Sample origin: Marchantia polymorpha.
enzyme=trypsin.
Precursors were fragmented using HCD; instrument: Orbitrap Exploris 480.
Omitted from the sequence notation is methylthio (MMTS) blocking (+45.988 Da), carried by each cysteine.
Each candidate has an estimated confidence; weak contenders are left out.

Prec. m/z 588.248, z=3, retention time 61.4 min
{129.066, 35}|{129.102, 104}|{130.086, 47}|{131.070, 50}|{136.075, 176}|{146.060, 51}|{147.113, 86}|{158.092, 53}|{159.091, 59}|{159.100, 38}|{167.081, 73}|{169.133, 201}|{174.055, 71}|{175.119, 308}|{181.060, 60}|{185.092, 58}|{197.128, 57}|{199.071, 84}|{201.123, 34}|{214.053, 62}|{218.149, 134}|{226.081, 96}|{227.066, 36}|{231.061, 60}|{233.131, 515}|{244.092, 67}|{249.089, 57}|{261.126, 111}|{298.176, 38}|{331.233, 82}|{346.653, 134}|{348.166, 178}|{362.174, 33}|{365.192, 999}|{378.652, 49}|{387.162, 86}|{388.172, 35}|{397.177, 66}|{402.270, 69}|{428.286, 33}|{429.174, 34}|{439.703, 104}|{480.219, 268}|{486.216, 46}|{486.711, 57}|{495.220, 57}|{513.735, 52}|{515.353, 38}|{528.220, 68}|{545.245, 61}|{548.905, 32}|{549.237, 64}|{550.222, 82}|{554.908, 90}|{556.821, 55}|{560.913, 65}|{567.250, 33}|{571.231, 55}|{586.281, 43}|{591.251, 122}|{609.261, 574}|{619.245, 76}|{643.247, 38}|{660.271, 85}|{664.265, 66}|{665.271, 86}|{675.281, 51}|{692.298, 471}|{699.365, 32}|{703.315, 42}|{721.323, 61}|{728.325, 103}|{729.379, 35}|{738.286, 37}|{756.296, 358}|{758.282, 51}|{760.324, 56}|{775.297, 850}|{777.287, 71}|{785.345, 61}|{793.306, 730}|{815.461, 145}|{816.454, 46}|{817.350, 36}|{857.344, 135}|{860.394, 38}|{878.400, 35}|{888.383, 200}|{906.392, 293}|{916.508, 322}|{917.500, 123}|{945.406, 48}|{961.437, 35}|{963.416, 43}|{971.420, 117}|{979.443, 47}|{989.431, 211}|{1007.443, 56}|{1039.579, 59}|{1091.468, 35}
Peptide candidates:
#1 ENYRDDLTM(ox)EDW(kyn)R	90%
Mods: oxidation on M9 and oxidation to kynurenine on W12
Elemental formula: C72H107N21O29S
Theoretical neutral mass: 1761.7264 Da
Precursor neutral mass: 1761.722 Da
Annotated peaks:
* 175.119 = y1
* 365.192 = y2
* 480.219 = y3
* 609.261 = y4
* 756.296 = y5
* 378.652 = y5²⁺
* 857.344 = y6
* 429.174 = y6²⁺
* 760.324 = y11²⁺
* 817.350 = y12²⁺
* 244.092 = b2
* 793.306 = b6
* 906.392 = b7
* 1007.443 = b8
* 158.092 = y1-NH3
* 348.166 = y2-NH3
* 591.251 = y4-H2O
* 692.298 = y5-CH4SO
* 738.286 = y5-H2O
* 346.653 = y5-CH4SO²⁺
* 397.177 = y6-CH4SO²⁺
* 728.325 = y11-CH4SO²⁺
* 785.345 = y12-CH4SO²⁺
* 226.081 = b2-H2O
* 227.066 = b2-NH3
* 545.245 = b4-H2O
* 660.271 = b5-H2O
* 775.297 = b6-H2O
* 888.383 = b7-H2O
* 989.431 = b8-H2O
* 495.220 = b8-H2O²⁺
* 878.400 = a7
* 979.443 = a8
* 231.061 = int. DD
* 249.089 = int. TM(ox)
* 362.174 = int. LTM(ox)
* 387.162 = int. RDD
* 549.237 = int. NYRD
* 550.222 = int. YRDD
* 136.075 = Imm-Y
* 159.091 = Imm-W